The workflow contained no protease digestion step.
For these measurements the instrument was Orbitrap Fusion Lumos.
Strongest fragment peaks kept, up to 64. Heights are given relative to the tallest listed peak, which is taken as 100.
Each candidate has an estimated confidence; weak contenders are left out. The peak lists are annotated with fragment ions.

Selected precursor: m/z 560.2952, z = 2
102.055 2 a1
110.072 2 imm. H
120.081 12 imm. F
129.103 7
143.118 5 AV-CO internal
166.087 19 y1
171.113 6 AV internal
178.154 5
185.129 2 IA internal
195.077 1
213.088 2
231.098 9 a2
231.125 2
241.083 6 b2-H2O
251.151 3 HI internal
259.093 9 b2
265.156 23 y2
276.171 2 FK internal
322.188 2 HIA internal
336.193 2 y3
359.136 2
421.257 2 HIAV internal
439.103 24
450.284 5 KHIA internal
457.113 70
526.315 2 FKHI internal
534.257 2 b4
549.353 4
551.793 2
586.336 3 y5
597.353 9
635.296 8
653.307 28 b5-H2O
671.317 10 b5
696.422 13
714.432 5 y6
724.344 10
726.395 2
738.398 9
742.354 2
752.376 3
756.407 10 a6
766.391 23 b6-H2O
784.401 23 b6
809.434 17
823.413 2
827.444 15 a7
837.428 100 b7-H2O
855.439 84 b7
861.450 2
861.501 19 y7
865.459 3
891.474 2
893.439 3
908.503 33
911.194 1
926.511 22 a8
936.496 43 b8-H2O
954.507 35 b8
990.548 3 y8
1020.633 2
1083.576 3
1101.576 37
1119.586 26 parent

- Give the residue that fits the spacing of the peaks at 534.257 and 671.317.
  Gap: 137.060 | Match: histidine (H) | Residue mass: 137.059

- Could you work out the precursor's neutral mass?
  Applying (m/z − 1.00728) × 2 yields 1118.576 Da.

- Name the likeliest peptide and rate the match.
  EEFKHIAVF (confidence 99%)

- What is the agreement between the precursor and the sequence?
  The theoretical value, m/z 560.2953, yields a relative error of -0.2 ppm.

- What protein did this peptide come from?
  Eukaryotic translation initiation factor 5B (EIF5B, O60841), residues 1082 to 1090.

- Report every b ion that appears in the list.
  b2, b4, b5, b6, b7 and b8.

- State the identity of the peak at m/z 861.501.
  The peak at m/z 861.501 is the ion y7, which here means the last 7 residues (FKHIAVF), charge 1+.